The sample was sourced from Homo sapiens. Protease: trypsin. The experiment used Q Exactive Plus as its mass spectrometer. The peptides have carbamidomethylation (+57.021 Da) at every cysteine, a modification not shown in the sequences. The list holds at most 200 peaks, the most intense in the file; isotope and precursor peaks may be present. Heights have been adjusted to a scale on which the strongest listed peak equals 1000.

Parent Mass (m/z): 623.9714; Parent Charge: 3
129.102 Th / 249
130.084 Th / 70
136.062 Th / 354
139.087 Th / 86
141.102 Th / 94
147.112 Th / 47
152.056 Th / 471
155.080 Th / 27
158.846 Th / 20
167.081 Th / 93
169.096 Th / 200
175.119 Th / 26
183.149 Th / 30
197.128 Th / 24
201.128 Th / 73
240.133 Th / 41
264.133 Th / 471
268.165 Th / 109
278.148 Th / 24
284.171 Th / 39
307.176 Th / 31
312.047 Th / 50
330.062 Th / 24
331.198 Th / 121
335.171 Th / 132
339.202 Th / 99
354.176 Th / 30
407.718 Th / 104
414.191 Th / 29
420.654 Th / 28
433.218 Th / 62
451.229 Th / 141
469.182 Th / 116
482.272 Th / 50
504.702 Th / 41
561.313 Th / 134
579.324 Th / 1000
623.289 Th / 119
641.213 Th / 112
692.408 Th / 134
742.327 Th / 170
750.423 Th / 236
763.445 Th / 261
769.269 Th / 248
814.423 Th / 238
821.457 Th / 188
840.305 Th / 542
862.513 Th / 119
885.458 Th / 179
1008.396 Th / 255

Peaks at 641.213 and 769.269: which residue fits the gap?
The distance between the peaks is 128.056, which fits the residue mass of glutamine (Q), 128.059.

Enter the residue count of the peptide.
Residues: 17.

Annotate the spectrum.
579.324 is y5, 840.305 is b7, 763.445 is y7, 1008.396 is b9, 129.102 is y1-H2O, 769.269 is b6, 169.096 is internal AP, 742.327 is b7-H3PO4, 561.313 is y5-H2O, 692.408 is y6, 862.513 is y8, 469.182 is b8 2+, 641.213 is b5, 268.165 is internal PAV, 339.202 is internal APAV, 141.102 is internal AP-CO, 130.084 is y1-NH3, 433.218 is internal PPTH, 482.272 is y4, 147.112 is y1, 240.133 is internal APA, 504.702 is b9 2+, 284.171 is y2, 414.191 is b4-H3PO4, 420.654 is b7 2+

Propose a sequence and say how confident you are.
RGS(ph)MEQAPAVALPPTHK
Certainty: 99%
Competing matches: n/a

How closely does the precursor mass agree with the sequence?
Expected m/z 623.9729; deviation -2.4 ppm.

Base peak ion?
m/z 579.324 represents y5, namely the last 5 residues (PPTHK), charge 1+.

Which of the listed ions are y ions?
y1, y2, y4, y5, y6, y7 and y8.